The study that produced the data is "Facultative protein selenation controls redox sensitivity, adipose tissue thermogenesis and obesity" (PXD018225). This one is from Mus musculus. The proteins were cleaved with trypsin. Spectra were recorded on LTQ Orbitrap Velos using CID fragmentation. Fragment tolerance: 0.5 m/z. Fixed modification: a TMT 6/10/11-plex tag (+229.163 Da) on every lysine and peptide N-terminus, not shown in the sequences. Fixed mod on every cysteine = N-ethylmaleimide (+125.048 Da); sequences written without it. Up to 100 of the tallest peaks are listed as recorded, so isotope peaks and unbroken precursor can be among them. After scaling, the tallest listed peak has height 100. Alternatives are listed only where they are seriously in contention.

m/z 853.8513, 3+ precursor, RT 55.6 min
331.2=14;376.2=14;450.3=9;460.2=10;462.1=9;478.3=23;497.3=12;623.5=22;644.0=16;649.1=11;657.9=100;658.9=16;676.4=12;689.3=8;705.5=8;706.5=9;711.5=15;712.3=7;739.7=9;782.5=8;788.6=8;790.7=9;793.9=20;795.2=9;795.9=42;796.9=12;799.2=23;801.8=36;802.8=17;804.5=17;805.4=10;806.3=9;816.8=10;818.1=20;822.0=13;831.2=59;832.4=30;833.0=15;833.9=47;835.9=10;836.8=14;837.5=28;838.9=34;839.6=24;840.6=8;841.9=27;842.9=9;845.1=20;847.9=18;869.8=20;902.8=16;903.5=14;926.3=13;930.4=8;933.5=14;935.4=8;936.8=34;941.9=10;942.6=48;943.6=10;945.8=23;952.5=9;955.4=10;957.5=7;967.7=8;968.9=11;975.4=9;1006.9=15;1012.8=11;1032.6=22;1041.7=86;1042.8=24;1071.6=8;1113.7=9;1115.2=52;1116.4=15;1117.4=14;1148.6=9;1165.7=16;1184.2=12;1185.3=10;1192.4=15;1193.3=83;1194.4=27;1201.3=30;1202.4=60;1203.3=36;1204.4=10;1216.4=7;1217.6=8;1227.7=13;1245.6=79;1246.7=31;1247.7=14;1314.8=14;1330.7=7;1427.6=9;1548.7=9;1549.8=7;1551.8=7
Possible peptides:
1. TFPTPIAKPPVFTGKDR (0.99)
Monoisotopic mass: 2558.5193 Da | Error: +5.0 ppm | Intensity explained: 37% | Bond coverage: 9 of 16 | Source protein: Lipoamide acyltransferase component of branched-chain alpha-keto acid dehydrogenase complex, mitochondrial (Dbt, P53395) | Protein positions: 236-252 | Protein's organism: Mus musculus | Residues the ladder does not order: P3-T4, P5-I6, P10-V11, F12-D16
Annotated peaks: y6 (952.5), y8 (1148.6), y9 (1245.6), y9++ (623.5), y10++ (801.8), y11++ (837.5), y13++ (942.6), y15++ (1041.7), y16++ (1115.2), b1 (331.2), b2 (478.3), b4 (676.4), b7 (957.5), b8 (1314.8), b8++ (657.9), b9++ (706.5), b11++ (804.5), b16++ (1193.3), b2-H2O (460.2), b8-H2O++ (649.1), a2 (450.3), parent-H2O+++ (847.9), y9 isotope (1246.7)